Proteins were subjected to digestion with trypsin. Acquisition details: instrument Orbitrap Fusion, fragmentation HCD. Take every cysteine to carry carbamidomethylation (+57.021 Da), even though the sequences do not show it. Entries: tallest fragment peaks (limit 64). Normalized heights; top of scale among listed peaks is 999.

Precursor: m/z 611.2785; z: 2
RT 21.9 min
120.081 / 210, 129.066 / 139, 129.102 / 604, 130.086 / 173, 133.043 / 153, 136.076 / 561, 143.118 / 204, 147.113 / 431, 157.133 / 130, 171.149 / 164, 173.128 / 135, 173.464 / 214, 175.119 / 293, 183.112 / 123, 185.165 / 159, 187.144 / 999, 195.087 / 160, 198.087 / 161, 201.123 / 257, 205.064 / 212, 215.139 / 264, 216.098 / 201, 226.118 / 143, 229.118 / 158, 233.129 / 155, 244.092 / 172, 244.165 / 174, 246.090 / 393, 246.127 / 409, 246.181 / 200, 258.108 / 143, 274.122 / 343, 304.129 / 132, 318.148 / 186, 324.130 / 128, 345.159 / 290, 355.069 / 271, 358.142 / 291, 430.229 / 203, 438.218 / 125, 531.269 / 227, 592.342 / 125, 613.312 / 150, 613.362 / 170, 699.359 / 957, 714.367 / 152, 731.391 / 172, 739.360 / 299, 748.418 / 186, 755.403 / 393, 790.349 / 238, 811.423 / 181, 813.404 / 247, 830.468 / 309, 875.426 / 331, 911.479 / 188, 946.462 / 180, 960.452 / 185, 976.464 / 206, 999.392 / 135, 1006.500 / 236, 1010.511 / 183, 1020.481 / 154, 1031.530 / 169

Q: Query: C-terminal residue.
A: Arginine [R].

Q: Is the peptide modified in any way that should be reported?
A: No.

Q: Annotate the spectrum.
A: 175.119 [y1 +R], 531.269 [y4 +PQM], 699.359 [y6 +PA], 813.404 [y7 +N], 976.464 [y8 +Y], 246.090 [b2 +MN], 136.076 [Y immonium]

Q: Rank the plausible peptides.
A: MNYNPAPQMR, 0.99

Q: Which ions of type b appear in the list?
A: b2.